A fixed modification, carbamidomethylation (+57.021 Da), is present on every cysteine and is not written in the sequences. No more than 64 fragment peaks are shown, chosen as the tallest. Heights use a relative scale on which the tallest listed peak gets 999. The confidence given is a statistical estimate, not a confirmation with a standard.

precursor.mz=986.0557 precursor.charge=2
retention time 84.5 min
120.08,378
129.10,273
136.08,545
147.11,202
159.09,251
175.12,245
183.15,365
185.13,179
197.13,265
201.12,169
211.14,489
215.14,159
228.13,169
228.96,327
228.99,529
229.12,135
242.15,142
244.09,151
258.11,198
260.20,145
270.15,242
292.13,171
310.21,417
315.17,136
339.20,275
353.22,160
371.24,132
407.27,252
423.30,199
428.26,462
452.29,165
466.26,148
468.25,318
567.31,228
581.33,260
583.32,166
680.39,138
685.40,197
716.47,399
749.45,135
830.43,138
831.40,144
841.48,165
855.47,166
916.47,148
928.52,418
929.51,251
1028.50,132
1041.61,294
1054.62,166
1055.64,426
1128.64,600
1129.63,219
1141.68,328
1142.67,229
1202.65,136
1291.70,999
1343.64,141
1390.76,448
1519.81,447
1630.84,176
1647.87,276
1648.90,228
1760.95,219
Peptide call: not identified

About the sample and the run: The proteins were cleaved with trypsin. Instrument and fragmentation method: Orbitrap Exploris 480, HCD.